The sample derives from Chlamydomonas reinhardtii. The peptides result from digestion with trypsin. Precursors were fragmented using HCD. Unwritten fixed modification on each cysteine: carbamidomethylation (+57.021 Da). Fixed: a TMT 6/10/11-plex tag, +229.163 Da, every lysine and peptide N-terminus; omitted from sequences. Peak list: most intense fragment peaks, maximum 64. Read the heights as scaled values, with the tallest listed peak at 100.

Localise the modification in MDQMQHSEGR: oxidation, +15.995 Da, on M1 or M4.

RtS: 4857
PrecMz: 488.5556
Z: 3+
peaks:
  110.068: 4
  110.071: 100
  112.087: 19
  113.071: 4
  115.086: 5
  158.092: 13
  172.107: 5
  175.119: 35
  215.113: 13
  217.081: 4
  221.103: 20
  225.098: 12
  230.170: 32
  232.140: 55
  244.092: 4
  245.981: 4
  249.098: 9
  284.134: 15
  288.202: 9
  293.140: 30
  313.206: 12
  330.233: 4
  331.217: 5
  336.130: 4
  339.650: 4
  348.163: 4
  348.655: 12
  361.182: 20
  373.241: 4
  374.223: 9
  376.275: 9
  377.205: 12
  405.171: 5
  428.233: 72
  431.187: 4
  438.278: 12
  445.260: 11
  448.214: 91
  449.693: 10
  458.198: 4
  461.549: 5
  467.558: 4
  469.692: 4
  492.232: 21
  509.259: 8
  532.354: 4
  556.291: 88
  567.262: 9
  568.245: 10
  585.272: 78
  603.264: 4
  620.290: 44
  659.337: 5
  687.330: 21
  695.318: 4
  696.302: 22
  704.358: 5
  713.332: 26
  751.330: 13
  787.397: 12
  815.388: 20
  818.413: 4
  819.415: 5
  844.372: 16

The ions b2 at 492.232, b3 at 620.290 and y7 at 844.372 fit M1 and not M4. So it is M1: M(ox)DQMQHSEGR.

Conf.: confident
What each peak is:
175.119: y1
232.140: y2
361.182: y3
448.214: y4
585.272: y5
293.140: y5++
713.332: y6
844.372: y7
377.205: b1
492.232: b2
620.290: b3
751.330: b4
158.092: y1-NH3
215.113: y2-NH3
431.187: y4-NH3
567.262: y5-H2O
568.245: y5-NH3
284.134: y5-H2O++
695.318: y6-H2O
696.302: y6-NH3
348.163: y6-H2O++
348.655: y6-NH3++
428.233: b2-CH4SO
556.291: b3-CH4SO
603.264: b3-NH3
687.330: b4-CH4SO
815.388: b5-CH4SO
217.081: int SE
225.098: int HS
244.092: int DQ
110.071: Imm-H
112.087: Imm-R-NH3
230.170: cleaved tag